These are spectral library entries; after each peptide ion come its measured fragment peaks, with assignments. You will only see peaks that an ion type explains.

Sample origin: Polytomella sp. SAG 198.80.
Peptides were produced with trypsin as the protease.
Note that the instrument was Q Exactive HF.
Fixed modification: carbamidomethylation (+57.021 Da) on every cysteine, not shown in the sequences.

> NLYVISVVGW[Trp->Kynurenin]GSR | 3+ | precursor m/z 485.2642
m=136.075;h=8[imm(Y)] m=158.092;h=4[y1-NH3] m=175.118;h=18[y1] m=200.139;h=8[a2] m=228.134;h=4[b2] m=319.172;h=7[y3] m=391.196;h=22[b3] m=490.262;h=17[b4] m=492.218;h=7[y4-NH3] m=509.241;h=11[y4]
m=548.256;h=14[y5-H2O] m=566.267;h=100[y5] m=665.330;h=56[y6] m=672.377;h=10[b6-H2O] m=851.425;h=42[y8] m=964.509;h=16[y9]
Assignment confidence: strong, 90%

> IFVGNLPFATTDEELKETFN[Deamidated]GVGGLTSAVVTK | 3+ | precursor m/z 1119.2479
m=233.164;h=8[a2] m=245.128;h=2[int PF] m=248.160;h=2[y2] m=261.159;h=13[b2] m=271.140;h=6[int VGN] m=285.155;h=3[int GNL] m=316.168;h=3[int PFA] m=329.224;h=2[y3-H2O] m=347.227;h=6[y3] m=360.228;h=2[b3]
m=384.226;h=4[int VGNL] m=429.254;h=3[y9-H2O++] m=446.300;h=4[y4] m=503.299;h=5[a5] m=514.267;h=12[b5-NH3] m=517.336;h=5[y5] m=531.292;h=8[b5] m=604.370;h=5[y6] m=616.379;h=4[a6] m=627.353;h=4[b6-NH3]
m=644.374;h=14[b6] m=705.419;h=6[y7] m=932.538;h=31[y10] m=1040.541;h=5[y20++] m=1088.629;h=80[y12] m=1203.656;h=56[y13] m=1347.690;h=23[y26-H2O++] m=1350.743;h=25[y14] m=1356.680;h=100[y26++] m=1580.827;h=30[y16]
Assignment confidence: very strong, 99%

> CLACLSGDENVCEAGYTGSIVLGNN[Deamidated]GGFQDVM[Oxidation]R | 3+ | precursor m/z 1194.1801
m=136.075;h=2[imm(Y)] m=246.127;h=3[a2] m=274.120;h=3[b2] m=345.156;h=8[b3] m=357.219;h=4[y3-CH4SO] m=421.220;h=5[y3] m=472.248;h=3[y4-CH4SO] m=505.186;h=7[b4] m=536.246;h=5[y4] m=590.278;h=2[a5]
m=618.270;h=8[b5] m=664.304;h=5[y5] m=705.299;h=6[b6] m=861.417;h=50[y8-CH4SO] m=868.390;h=12[y7] m=925.412;h=45[y8] m=976.444;h=23[y9-CH4SO] m=988.378;h=4[b9-H2O] m=1006.393;h=11[b9] m=1022.423;h=9[y9-H2O]
m=1040.443;h=24[y9] m=1090.485;h=20[y10-CH4SO] m=1120.439;h=20[b10] m=1147.501;h=97[y11-CH4SO] m=1154.478;h=21[y10] m=1201.479;h=16[b11-H2O] m=1211.500;h=100[y11] m=1219.500;h=55[b11] m=1260.589;h=64[y12-CH4SO] m=1324.586;h=65[y12]
m=1359.654;h=56[y13-CH4SO] m=1423.652;h=38[y13]
Assignment confidence: very strong, 98%

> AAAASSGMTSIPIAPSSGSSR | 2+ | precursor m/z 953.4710
m=647.285;h=1[b8] m=660.297;h=3[y7-NH3] m=677.320;h=14[y7] m=730.322;h=2[b9-H2O] m=748.356;h=8[y8] m=941.470;h=4[y10-NH3] m=958.495;h=100[y10] m=1071.576;h=8[y11] m=1158.614;h=15[y12] m=1259.657;h=21[y13]
m=1390.685;h=8[y14] m=1447.721;h=14[y15] m=1534.754;h=13[y16] m=1621.793;h=9[y17]
Assignment confidence: very strong, 99%